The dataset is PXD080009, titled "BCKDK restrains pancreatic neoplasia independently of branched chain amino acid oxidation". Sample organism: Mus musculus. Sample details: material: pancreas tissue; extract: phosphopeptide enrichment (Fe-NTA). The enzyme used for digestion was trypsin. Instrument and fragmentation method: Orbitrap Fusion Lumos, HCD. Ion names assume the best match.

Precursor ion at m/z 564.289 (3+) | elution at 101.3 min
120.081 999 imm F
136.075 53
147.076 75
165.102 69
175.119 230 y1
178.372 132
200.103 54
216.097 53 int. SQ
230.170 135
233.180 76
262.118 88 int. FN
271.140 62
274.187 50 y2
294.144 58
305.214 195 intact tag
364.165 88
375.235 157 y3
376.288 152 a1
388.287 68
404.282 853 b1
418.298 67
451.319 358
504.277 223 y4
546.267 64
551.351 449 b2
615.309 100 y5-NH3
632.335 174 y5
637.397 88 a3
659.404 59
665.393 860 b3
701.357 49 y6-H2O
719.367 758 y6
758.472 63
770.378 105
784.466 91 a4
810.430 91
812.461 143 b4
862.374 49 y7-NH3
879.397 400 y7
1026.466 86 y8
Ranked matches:
1) [TMTpro]-VFNFC[Carbamidomethyl]SQETVR (near certain, 99%)
Elemental formula: C68[13C]7H116N18[15N]2O22S
Calculated mass: 1689.8469 Da
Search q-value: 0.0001
Species: Mus musculus